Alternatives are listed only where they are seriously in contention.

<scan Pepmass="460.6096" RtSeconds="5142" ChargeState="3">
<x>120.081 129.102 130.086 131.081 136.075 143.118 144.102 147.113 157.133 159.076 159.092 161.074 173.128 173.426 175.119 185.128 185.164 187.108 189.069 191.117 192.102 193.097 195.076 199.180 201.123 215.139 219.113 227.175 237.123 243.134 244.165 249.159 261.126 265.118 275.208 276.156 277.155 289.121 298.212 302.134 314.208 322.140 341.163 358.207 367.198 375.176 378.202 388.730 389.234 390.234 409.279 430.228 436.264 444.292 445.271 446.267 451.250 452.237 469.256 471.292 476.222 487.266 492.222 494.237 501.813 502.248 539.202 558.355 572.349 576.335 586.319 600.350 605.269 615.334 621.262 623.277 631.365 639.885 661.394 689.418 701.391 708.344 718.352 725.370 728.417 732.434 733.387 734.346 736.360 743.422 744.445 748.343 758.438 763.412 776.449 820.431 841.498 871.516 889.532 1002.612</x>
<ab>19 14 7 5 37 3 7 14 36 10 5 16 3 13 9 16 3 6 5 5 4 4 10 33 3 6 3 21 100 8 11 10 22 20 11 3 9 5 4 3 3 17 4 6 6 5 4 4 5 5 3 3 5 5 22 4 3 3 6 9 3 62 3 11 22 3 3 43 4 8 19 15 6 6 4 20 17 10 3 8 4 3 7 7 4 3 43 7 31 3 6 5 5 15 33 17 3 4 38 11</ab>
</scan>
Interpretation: TYLLLSLK(+58.01)DKK - moderate, 75%
Measured neutral mass: 1378.807 Da
Peak assignments: 237.123 (a2) | 558.355 (y9^2+) | 889.532 (y7) | 136.075 (Imm-Y) | 776.449 (y6) | 501.813 (y8^2+) | 445.271 (y7^2+) | 265.118 (b2) | 129.102 (y1-18) | 147.113 (y1) | 1002.612 (y8) | 275.208 (y2) | 639.885 (y10^2+) | 576.335 (y4) | 689.418 (y5) | 130.086 (y1-17) | 187.108 (y3-17^2+) | 390.234 (y3) | 436.264 (y7-18^2+) | 758.438 (y6-18) | 871.516 (y7-18) | 378.202 (b3) | 388.730 (y6^2+) | 430.228 (int. K(+58.01)DK) | 314.208 (int. LLS) | 502.248 (int. SLK(+58.01)D)

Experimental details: Recorded for this sample: material: cell lysate; treatment: vehicle (DMSO); time: 4 h. Protein cleavage by trypsin. The mass spectrometer used for acquisition was Orbitrap Fusion.